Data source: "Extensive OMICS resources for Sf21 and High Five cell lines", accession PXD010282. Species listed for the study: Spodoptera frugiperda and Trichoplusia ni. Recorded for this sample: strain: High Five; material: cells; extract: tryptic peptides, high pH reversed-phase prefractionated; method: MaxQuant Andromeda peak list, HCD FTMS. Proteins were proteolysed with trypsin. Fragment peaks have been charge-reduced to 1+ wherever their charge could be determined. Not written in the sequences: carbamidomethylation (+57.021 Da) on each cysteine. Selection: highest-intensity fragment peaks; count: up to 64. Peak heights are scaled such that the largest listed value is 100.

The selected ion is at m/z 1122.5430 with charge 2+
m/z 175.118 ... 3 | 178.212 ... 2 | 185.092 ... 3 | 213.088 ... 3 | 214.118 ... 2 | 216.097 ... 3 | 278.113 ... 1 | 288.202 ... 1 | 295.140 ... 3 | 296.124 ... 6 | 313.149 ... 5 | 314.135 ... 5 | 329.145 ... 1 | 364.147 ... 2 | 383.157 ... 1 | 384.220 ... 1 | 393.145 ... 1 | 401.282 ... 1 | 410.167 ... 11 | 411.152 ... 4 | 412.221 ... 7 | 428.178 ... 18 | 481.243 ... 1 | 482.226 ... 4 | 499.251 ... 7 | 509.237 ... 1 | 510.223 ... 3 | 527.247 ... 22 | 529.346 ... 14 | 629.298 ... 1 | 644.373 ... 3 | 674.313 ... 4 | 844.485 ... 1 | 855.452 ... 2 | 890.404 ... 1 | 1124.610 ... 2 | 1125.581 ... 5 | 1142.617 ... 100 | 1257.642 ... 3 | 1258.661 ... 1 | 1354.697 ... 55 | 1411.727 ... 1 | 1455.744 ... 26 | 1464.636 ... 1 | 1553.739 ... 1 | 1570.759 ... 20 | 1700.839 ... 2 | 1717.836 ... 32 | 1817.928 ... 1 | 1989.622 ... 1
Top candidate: DPTNVFDTPDPSNSLDQILR
How sure: 99%
Other candidates: none
Mods: none | Precursor mass error: +0.4 ppm | Backbone bonds with an ion: 14 of 19 | Protein's organism: Trichoplusia ni
Peak assignments: 175.118 = y1+, 288.202 = y2+, 529.346 = y4+, 644.373 = y5+, 844.485 = y7+, 1142.617 = y10+, 1257.642 = y11+, 1354.697 = y12+, 1455.744 = y13+, 1570.759 = y14+, 1717.836 = y15+, 213.088 = b2+, 314.135 = b3+, 428.178 = b4+, 527.247 = b5+, 674.313 = b6+, 1124.610 = y10-H2O+, 1125.581 = y10-NH3+, 1553.739 = y14-NH3+, 296.124 = b3-H2O+, 410.167 = b4-H2O+, 411.152 = b4-NH3+, 509.237 = b5-H2O+, 510.223 = b5-NH3+, 185.092 = a2+, 499.251 = a5+, 214.118 = NV internal, 216.097 = TN internal, 295.140 = PTN-H2O internal, 313.149 = PTN internal, 364.147 = FDT internal, 412.221 = PTNV internal